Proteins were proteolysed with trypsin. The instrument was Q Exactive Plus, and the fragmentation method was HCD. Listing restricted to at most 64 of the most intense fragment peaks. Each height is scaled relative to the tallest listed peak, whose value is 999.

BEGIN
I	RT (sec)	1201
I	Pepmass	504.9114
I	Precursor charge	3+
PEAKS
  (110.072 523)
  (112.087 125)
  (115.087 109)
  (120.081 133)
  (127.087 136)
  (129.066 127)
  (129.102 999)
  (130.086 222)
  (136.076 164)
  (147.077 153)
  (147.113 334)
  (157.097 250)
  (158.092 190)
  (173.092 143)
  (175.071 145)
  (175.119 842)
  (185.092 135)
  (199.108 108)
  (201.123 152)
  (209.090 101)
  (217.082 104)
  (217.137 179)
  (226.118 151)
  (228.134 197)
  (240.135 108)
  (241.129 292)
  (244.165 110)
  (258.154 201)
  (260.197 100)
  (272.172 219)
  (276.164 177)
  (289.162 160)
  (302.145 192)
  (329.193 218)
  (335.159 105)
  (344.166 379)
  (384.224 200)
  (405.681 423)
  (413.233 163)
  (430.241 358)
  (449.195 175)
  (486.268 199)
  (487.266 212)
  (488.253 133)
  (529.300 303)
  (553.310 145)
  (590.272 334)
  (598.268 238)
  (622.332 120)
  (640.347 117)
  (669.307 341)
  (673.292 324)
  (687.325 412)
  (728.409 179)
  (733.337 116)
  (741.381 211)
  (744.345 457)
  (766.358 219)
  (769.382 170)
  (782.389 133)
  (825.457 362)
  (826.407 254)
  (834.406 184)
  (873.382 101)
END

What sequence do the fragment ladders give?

Precursor record: m/z 504.9114 | charge 3+ | neutral mass 1511.712 Da.

y ions, from the C-terminus, starting at water plus a proton (19.018):
y1 175.119: +156.101 = R
y2 272.172: +97.053 = P
y3 329.193: +57.021 = G
y4 430.241: +101.048 = T
y5 590.272: +160.031 = C(+57.02)
y6 687.325: +97.053 = P
y7 744.345: +57.020 = G
y8 873.382: +129.037 = E
What is left from the last y ion to MH+: 639.34 = a stretch of undetermined residues

Stepping through the b ions from the N-terminus, beginning from a proton (1.007):
b2 258.154: +257.147 = a gap that may be E + K, or R + T (this step gives no order)
b 553.310: +295.156 = a stretch of undetermined residues
b 640.347: +87.037 = S
b 769.382: +129.035 = E
b 826.407: +57.025 = G

Sequence with mass gaps: <257.147><295.156>SEGPC(cam)TGPR.

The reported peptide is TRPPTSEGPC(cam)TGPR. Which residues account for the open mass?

257.147 = TR (calculated 257.149)
295.156 = PPT (calculated 295.153)
Its calculated mass is 1511.715 Da, and the precursor gives 1511.712.

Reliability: near certain
Assignments: 112.09 [immonium R-17] | 158.09 [y1-17] | 175.12 [y1] | 241.13 [b2-17] | 258.15 [b2] | 272.17 [y2] | 329.19 [y3] | 335.16 [y6-18^2+] | 344.17 [y6^2+] | 430.24 [y4] | 553.31 [b5] | 590.27 [y5] | 622.33 [b6-18] | 640.35 [b6] | 687.33 [y6] | 744.35 [y7] | 769.38 [b7] | 826.41 [b8] | 873.38 [y8]